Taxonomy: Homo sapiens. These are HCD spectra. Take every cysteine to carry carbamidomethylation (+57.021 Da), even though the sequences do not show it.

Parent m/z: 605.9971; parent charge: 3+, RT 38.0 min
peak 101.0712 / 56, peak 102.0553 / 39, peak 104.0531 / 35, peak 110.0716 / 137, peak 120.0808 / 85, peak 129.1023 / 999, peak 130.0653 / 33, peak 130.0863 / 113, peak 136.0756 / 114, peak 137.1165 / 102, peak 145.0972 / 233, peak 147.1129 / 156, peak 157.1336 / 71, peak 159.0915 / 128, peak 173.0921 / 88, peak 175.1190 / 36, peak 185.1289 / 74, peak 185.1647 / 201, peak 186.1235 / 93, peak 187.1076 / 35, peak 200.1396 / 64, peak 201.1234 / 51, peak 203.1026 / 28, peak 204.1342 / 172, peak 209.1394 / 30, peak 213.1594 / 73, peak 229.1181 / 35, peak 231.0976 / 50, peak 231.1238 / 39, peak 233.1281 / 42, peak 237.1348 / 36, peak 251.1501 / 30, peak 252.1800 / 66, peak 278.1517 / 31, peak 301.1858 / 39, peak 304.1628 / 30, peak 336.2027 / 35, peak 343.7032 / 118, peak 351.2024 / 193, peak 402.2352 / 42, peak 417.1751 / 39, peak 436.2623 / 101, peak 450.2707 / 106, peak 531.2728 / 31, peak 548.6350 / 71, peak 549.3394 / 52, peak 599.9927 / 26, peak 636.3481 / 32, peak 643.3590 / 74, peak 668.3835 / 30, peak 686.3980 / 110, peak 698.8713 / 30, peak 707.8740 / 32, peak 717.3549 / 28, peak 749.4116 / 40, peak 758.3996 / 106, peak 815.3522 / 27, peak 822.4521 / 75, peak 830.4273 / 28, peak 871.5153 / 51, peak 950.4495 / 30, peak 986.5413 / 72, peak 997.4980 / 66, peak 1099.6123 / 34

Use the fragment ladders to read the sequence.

For precursor m/z 605.9971 and charge 3+: neutral mass 1814.969 Da.

From a start of water plus a proton (19.018), the y ions read from the C-terminal end:
y1 147.1129: +128.0951 = K
y2 204.1342: +57.0213 = G
y3 351.2024: +147.0682 = F
y4 450.2707: +99.0683 = V
y5 549.3394: +99.0687 = V
y6 686.3980: +137.0586 = H
y8 871.5153: +185.1173 = possibly G + K
y9 986.5413: +115.0260 = D
y10 1099.6123: +113.0710 = L/I
MH+ exceeds the last y ion by 716.36, corresponding to residues left unassigned

b series, reading in from the N-terminus, initial value a proton (1.007):
b2 173.0921: +172.0848 = possibly A + T
b3 301.1858: +128.0937 = K
b4 402.2352: +101.0494 = T
b5 531.2728: +129.0376 = E
b6 717.3549: +186.0821 = W

Partial sequence: <gap 172.0848>KTEWLD<gap 185.1173>HVVFGK. Each L may be isoleucine.

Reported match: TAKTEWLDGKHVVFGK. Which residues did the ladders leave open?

Gap 172.0848 -> TA (172.085)
Gap 185.1173 -> GK (185.116)
Its calculated mass is 1814.968 Da, and the precursor gives 1814.969.

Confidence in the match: 99%
Annotation: y1-H2O (129.1023) | a2 (145.0972) | y3 (351.2024) | y2 (204.1342) | y1 (147.1129) | imm(H) (110.0716) | imm(W) (159.0915) | y6++ (343.7032) | y1-NH3 (130.0863) | y6 (686.3980) | y13++ (758.3996) | y4 (450.2707) | y8++ (436.2623) | y2-H2O (186.1235) | b2 (173.0921) | imm(F) (120.0808) | y14++ (822.4521) | y11++ (643.3590) | y9 (986.5413) | y14+++ (548.6350) | int(AK) (200.1396) | y5 (549.3394) | y8 (871.5153) | int(LD-CO) (201.1234) | int(TE) (231.0976) | b4 (402.2352) | imm(E) (102.0553) | b3 (301.1858) | int(TEW) (417.1751) | int(HV) (237.1348) | int(LD) (229.1181) | y2-NH3 (187.1076) | int(HVV) (336.2027) | y10 (1099.6123) | y12++ (707.8740) | b5 (531.2728) | y12-H2O++ (698.8713) | int(VFG) (304.1628) | int(HV-CO) (209.1394) | b6 (717.3549) | int(TE-CO) (203.1026) | parent-H2O+++ (599.9927)